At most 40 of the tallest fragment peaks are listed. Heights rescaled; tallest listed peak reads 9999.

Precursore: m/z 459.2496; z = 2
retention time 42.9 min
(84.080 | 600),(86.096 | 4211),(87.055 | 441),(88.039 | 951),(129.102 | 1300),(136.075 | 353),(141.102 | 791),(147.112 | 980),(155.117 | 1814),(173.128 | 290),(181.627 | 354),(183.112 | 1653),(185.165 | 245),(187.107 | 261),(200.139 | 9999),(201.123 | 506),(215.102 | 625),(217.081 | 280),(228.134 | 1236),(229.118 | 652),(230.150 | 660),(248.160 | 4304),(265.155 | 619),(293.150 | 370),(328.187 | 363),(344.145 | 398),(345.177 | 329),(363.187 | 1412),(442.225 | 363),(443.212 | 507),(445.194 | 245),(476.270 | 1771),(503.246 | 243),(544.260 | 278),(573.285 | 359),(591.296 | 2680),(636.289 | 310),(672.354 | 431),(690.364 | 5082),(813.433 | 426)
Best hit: NIVDLDTK
Match confidence: 99%
Theoretical neutral mass: 916.4866 Da | Cleavages seen: 6 of 7 | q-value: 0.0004 | From protein: Small ribosomal subunit protein eS19x (RPS19C, Q9FNP8) | Residues: 112-119 | Protein's organism: Arabidopsis thaliana | Order not shown by the fragments: N1-I2
Fragment assignments:
| m/z | ion |
|---|---|
| 147.112 | y1 |
| 248.160 | y2 |
| 363.187 | y3 |
| 476.270 | y4 |
| 591.296 | y5 |
| 690.364 | y6 |
| 228.134 | b2 |
| 442.225 | b4 |
| 129.102 | y1-18 |
| 230.150 | y2-18 |
| 345.177 | y3-18 |
| 573.285 | y5-18 |
| 672.354 | y6-18 |
| 87.055 | a1 |
| 200.139 | a2 |
| 187.107 | internal-VD-28 |
| 201.123 | internal-DL-28 |
| 215.102 | internal-VD |
| 217.081 | internal-DT |
| 229.118 | internal-DL |
| 328.187 | internal-IVD |
| 344.145 | internal-DLD |
| 443.212 | internal-VDLD |
| 445.194 | internal-DLDT |
| 84.080 | Imm-K-17 |
| 86.096 | Imm-L/I |
| 88.039 | Imm-D |

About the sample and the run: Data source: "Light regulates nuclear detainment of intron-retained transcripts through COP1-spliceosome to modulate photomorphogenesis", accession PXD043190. The analysed material came from Arabidopsis thaliana. For digestion, trypsin was used. Mass spectrometer: Orbitrap Fusion. Fragmentation method: HCD.